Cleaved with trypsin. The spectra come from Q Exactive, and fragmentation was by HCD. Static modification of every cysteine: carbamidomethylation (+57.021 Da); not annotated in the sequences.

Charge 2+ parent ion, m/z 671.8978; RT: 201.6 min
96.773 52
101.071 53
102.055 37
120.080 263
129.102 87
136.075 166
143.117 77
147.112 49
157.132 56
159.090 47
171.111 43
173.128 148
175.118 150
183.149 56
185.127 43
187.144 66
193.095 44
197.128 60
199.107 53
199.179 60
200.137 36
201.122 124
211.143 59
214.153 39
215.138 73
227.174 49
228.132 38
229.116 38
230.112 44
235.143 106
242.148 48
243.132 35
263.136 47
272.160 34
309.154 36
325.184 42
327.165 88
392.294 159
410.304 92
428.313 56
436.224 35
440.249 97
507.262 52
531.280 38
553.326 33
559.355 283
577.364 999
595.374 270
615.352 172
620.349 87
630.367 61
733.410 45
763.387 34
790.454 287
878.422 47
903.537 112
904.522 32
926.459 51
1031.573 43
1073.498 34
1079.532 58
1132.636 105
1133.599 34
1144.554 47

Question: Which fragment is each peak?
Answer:
mz,ion
175.12,y1
436.22,y4
507.26,y5
620.35,y6
790.45,y8
903.54,y9
1132.64,y11
615.35,y12^2
211.14,b2
440.25,b4
553.33,b5
183.15,a2
242.15,internal LAG
309.15,internal PTQ-18
327.17,internal PTQ
101.07,imm. Q
120.08,imm. F

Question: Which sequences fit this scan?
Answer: IPTQIGILAGFGR, very high

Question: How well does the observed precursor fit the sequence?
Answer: We calculate m/z 671.8957, so the error is +3.1 ppm.

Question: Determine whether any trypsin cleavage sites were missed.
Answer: Zero missed sites.